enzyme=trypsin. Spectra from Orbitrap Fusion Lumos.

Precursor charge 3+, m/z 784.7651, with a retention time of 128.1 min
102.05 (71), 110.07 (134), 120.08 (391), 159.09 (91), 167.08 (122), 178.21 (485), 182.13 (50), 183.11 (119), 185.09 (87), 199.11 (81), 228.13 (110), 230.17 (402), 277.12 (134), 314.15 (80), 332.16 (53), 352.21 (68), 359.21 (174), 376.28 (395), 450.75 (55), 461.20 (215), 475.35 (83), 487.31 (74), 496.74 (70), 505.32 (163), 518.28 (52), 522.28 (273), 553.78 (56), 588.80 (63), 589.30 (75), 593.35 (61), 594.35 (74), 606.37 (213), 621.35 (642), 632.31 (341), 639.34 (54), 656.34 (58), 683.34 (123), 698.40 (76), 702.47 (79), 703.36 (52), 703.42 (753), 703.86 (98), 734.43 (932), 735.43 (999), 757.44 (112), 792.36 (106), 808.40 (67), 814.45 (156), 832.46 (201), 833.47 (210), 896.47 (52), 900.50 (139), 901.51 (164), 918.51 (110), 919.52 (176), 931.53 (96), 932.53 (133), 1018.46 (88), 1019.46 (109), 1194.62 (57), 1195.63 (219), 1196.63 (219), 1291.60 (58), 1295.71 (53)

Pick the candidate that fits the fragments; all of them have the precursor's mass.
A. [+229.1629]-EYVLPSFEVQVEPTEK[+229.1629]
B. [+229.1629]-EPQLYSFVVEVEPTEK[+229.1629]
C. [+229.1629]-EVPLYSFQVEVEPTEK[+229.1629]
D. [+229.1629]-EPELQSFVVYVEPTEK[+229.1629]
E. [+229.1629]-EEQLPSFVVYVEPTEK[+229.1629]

Answer: A, [+229.1629]-EYVLPSFEVQVEPTEK[+229.1629].

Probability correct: 0.99
Peak identities: 102.05 (imm. E) | 120.08 (imm. F) | 167.08 (int(PS-H2O)) | 185.09 (int(PS)) | 199.11 (int(PT)) | 228.13 (int(VQ)) | 230.17 (intact tag) | 277.12 (int(FE)) | 314.15 (int(PSF-H2O)) | 332.16 (int(PSF)) | 352.21 (y4^2) | 359.21 (b1) | 376.28 (y1) | 461.20 (int(PSFE)) | 487.31 (y2-H2O) | 505.32 (y2) | 522.28 (b2) | 593.35 (a3) | 606.37 (y3) | 621.35 (b3) | 703.42 (y4) | 734.43 (b4) | 814.45 (y5-H2O) | 832.46 (y5) | 833.47 (y5 iso1) | 900.50 (b6-H2O) | 918.51 (b6) | 931.53 (y6) | 1194.62 (b8)